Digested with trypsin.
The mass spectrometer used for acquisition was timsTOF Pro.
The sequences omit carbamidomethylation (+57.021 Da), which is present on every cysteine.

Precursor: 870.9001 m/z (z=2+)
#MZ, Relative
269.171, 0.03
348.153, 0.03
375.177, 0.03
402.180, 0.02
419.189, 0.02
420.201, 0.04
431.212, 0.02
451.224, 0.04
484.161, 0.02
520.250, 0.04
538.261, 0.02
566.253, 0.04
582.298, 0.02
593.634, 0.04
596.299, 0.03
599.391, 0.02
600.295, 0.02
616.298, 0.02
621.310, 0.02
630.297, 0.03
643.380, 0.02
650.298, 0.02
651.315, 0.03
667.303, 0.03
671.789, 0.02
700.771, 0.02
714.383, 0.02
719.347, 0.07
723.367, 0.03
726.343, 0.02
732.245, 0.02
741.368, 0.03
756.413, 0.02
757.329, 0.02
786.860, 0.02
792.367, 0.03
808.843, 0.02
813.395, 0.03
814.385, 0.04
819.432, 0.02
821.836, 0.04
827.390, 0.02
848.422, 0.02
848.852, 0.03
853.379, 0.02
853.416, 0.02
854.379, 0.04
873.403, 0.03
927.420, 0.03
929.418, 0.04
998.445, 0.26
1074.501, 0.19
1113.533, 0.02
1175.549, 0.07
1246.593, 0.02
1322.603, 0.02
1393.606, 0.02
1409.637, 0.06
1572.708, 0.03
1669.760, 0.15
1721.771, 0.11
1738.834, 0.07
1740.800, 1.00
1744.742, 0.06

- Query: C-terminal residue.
  The residue is arginine (R).

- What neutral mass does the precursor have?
  Computed: 1739.786 Da. Method: (m/z − 1.00728) × 2.

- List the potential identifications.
  APYSFTFNSQFEFR, 0.99

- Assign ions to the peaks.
  348.153 → internal PYS
419.189 → b4
451.224 → y3
538.261 → a5
566.253 → b5
667.303 → b6
726.343 → y5
786.860 → y12^2
813.395 → y6
814.385 → b7
927.420 → y7
1074.501 → y8
1175.549 → y9
1322.603 → y10
1409.637 → y11
1572.708 → y12
1669.760 → y13